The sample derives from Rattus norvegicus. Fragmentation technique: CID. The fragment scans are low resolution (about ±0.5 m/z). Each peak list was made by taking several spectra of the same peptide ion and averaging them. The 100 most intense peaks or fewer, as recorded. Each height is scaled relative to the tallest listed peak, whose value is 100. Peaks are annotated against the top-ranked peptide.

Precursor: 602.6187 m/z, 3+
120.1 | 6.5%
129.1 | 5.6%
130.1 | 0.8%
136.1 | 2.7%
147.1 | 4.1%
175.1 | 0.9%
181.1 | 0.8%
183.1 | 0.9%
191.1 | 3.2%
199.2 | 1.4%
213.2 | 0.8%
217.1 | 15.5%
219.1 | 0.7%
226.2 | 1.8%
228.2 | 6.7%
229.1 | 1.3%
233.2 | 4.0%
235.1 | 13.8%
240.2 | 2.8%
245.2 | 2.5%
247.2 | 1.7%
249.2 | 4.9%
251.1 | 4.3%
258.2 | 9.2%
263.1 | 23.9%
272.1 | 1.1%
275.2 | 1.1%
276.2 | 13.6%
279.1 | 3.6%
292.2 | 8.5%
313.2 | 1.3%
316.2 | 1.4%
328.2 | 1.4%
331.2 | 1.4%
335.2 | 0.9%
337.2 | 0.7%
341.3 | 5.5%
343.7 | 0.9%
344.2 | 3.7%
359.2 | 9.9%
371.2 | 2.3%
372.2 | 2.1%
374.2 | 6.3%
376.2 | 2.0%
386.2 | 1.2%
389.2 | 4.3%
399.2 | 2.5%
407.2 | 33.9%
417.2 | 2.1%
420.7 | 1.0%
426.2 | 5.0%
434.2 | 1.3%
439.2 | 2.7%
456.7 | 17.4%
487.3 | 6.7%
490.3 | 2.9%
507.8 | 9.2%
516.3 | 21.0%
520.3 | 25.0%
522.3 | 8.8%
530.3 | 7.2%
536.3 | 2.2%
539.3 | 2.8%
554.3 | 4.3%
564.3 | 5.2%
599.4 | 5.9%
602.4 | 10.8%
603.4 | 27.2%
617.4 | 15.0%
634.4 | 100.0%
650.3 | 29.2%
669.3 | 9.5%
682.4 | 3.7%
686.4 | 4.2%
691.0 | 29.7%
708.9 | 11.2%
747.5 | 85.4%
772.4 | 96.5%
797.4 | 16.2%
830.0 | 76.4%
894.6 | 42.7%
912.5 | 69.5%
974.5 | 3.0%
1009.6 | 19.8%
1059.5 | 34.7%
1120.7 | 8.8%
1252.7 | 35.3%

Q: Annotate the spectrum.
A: y1 +K 147.1; y2 +E 276.2; y3 +M 407.2; y4 +L 520.3; y5 +N 634.4; y6 +L 747.5; y6^2 374.2; y7 +F 894.6; y8 +D 1009.6; y10 +DQ 1252.7; y11^2 +K 691.0; y12^2 +Y 772.4; y13^2 +D 830.0; b2 +FD 263.1; b3 +Y 426.2; b4 +K 554.3; b5 +D 669.3; b6 +Q 797.4; b6^2 399.2; b7 +D 912.5; b7^2 456.7; b8 +F 1059.5; b8^2 530.3; y1-H2O 129.1; y2-H2O 258.2; y3-H2O 389.2; y5-NH3 617.4; y9-NH3 1120.7; b2-H2O 245.2; b4-H2O 536.3; a2 235.1; imm Y 136.1

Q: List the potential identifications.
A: FDYKDQDFLNLMEK
Match probability: 0.99
Other possibilities: n/a

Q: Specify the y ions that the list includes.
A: y1, y2, y3, y4, y5, y6, y7, y8, y10, y11, y12 and y13.

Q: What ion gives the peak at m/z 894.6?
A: The peak at m/z 894.6 is y7: the last 7 residues (FLNLMEK), charge 1+.

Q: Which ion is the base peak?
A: The signal at m/z 634.4 corresponds to y5, namely the last 5 residues (NLMEK), charge 1+.